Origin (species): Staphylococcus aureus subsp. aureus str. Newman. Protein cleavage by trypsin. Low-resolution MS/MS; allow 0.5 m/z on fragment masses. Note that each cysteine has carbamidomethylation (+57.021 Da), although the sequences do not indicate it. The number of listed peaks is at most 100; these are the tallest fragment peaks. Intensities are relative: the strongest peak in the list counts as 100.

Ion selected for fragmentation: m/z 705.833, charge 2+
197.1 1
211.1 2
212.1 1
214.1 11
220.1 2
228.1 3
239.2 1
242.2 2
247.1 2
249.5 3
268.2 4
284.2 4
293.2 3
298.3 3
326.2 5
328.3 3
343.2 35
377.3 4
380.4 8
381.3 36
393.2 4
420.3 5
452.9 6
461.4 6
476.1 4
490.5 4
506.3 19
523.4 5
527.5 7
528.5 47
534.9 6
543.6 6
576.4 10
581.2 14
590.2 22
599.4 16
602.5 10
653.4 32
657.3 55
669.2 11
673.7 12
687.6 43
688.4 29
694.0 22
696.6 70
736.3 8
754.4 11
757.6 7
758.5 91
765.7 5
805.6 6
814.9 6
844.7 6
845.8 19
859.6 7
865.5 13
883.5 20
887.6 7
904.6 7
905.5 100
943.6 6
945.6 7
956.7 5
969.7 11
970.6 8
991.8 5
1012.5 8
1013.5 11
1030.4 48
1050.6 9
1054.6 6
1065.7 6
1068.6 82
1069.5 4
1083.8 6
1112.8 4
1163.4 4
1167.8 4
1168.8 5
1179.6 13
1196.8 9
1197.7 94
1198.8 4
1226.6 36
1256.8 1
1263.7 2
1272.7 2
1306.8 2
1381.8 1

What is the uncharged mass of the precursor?
Applying (m/z − 1.00728) × 2 yields 1409.651 Da.

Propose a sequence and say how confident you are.
NVEYFTEM[Oxidation]PVR[Label:13C(6)15N(4)] (confidence 99%)

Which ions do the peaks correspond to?
197.1  b2-NH3
214.1  b2
284.2  y2
326.2  b3-NH3
343.2  b3
381.3  y3
506.3  b4
528.5  y4
534.9  y8++
599.4  y9++
653.4  b5
657.3  y5
696.6  precursor-H2O++
736.3  b6-H2O
754.4  b6
758.5  y6
865.5  b7-H2O
883.5  b7
905.5  y7
1012.5  b8-H2O
1013.5  b8-NH3
1030.4  b8
1050.6  y8-H2O
1068.6  y8
1069.5  y8 isotope
1179.6  y9-H2O
1197.7  y9
1198.8  y9 isotope
1226.6  b10